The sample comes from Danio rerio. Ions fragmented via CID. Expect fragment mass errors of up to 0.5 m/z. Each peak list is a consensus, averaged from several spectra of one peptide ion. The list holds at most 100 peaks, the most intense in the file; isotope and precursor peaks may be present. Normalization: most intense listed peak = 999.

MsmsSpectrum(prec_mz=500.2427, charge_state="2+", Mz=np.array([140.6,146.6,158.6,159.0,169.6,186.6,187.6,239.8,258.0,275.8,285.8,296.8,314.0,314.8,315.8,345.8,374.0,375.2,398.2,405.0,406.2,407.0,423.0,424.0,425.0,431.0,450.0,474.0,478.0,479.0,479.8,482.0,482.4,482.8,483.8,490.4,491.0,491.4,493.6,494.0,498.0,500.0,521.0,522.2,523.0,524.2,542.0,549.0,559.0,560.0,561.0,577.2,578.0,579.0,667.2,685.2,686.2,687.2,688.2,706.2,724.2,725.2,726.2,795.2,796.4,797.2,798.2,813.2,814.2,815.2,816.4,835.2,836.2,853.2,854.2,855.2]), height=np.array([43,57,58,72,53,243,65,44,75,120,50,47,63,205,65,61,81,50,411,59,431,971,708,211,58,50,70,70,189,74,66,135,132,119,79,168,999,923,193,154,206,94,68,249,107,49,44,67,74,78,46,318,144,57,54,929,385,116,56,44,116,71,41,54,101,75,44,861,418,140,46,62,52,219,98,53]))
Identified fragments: y3 at 423.0 | y4 at 522.2 | y5 at 685.2 | y6 at 813.2 | y6²⁺ at 407.0 | b4 at 478.0 | b5 at 577.2 | b6 at 724.2 | b7 at 853.2 | y2-H2O at 258.0 | y3-H2O at 405.0 | y5-H2O at 667.2 | y6-H2O at 795.2 | b5-H2O at 559.0 | b5-NH3 at 560.0 | b6-H2O at 706.2 | b7-H2O at 835.2 | a2 at 159.0 | a4 at 450.0 | precursor-H2O²⁺ at 491.0 | y3 isotope at 424.0 | b4 isotope at 479.0 | y5 isotope at 686.2 | b6 isotope at 725.2 | y6 isotope at 814.2 | b7 isotope at 854.2
Proposed peptides:
- GEQYVFEK | 0.99
Theoretical neutral mass: 998.4709 Da; Cleavages seen: 6 of 7; Residues whose order the peaks leave open: G1-E2